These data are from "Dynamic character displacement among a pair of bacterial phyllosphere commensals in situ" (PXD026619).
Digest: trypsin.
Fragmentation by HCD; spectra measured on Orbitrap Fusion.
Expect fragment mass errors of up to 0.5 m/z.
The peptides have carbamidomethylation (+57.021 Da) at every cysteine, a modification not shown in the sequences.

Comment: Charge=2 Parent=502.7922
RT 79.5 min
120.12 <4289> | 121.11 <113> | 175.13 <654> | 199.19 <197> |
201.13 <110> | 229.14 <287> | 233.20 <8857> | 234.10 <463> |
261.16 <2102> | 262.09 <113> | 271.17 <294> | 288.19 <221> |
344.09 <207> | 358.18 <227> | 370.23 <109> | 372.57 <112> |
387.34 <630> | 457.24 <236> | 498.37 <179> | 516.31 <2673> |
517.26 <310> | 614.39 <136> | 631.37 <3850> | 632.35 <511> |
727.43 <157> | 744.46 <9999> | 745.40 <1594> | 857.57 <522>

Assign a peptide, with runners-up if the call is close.
FIIDEVIR [near certain]

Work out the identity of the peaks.
175.13: y1, 288.19: y2, 387.34: y3, 516.31: y4, 631.37: y5, 744.46: y6, 857.57: y7, 261.16: b2, 271.17: y2-NH3, 370.23: y3-NH3, 498.37: y4-H2O, 727.43: y6-NH3, 233.20: a2, 517.26: y4 isotope, 632.35: y5 isotope, 745.40: y6 isotope